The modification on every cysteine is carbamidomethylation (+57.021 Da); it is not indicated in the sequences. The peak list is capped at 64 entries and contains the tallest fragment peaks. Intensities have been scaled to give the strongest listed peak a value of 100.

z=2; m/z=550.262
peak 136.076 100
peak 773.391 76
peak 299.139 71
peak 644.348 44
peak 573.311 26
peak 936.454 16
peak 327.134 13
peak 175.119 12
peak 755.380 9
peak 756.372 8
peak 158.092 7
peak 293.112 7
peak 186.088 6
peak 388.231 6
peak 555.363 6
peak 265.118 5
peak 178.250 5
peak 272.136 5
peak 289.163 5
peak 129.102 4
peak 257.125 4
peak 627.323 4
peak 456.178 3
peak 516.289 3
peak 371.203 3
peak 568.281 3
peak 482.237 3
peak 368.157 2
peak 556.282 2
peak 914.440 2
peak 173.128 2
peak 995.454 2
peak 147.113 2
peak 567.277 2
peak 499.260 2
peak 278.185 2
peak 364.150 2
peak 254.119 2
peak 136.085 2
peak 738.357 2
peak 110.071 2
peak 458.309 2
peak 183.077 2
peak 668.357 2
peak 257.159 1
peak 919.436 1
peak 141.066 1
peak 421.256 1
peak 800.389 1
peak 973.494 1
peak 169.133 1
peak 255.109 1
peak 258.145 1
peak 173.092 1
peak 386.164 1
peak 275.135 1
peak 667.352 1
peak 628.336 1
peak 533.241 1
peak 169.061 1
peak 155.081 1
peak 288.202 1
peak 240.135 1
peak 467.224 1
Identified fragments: 136.08 imm Y, 773.39 y7, 299.14 a2, 644.35 y6, 573.31 y5, 936.45 y8, 327.13 b2, 175.12 y1, 755.38 y7-H2O, 158.09 y1-NH3, 293.11 internal-YE, 186.09 internal-GQ, 388.23 y3, 265.12 internal-YE-CO, 272.14 y2-NH3, 289.16 y2, 257.13 internal-AGQ, 627.32 y6-NH3, 456.18 b3, 516.29 y4, 371.20 y3-NH3, 556.28 y5-NH3, 499.26 y4-NH3, 364.15 internal-YEA, 919.44 y8-NH3, 386.16 internal-EAGQ
Best hit: YYEAGQVNR 99%
PTMs: none
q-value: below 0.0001
Neutral mass: 1098.509 Da
Probable co-eluting peptide: KSEHPVDDSTPALVR [z=3] - 458.31 y4, 482.24 b4, 555.36 y5, 973.49 y9

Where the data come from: Source organism: Moorella thermoacetica ATCC 39073. Sample conditions: strain: ATCC 39073. Protein digestion was performed with trypsin. The mass spectrometer used was Orbitrap Fusion Lumos, with HCD as the fragmentation method.